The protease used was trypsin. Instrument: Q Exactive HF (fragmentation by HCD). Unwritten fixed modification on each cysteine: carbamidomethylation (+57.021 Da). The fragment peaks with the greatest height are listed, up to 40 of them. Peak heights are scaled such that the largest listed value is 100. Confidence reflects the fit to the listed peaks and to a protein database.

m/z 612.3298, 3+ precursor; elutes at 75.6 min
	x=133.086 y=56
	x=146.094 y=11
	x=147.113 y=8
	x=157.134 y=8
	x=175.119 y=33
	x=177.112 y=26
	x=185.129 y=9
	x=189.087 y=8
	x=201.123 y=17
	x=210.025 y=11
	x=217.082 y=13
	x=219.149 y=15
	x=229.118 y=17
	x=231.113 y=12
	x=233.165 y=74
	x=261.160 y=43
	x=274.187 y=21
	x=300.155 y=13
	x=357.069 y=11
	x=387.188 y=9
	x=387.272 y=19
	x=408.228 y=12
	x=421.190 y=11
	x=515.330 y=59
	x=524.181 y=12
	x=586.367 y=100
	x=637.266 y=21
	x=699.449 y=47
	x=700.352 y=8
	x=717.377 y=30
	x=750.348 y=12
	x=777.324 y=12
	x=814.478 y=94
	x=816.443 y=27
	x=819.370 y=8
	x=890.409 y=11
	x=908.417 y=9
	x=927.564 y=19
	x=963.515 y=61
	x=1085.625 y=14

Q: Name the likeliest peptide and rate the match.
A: TDFCLLSALDLAQLVR, probability 0.99

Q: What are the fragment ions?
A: 175.119 is y1 | 274.187 is y2 | 387.272 is y3 | 515.330 is y4 | 586.367 is y5 | 699.449 is y6 | 814.478 is y7 | 927.564 is y8 | 1085.625 is y10 | 217.082 is b2 | 524.181 is b4 | 637.266 is b5 | 750.348 is b6 | 908.417 is b8 | 819.370 is b7-H2O | 890.409 is b8-H2O | 189.087 is a2 | 157.134 is int. AL-CO | 185.129 is int. AL | 201.123 is int. LS | 229.118 is int. LD | 300.155 is int. ALD | 387.188 is int. SALD | 421.190 is int. FCL

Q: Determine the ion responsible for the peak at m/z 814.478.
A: The ion observed at m/z 814.478 is y7. It represents the last 7 residues (DLAQLVR), charge 1+.

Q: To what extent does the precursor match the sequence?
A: m/z calculated: 612.3292. Resulting error: +0.9 ppm.

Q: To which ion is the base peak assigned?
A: The peak at m/z 586.367 belongs to y5, i.e. the last 5 residues (AQLVR), charge 1+.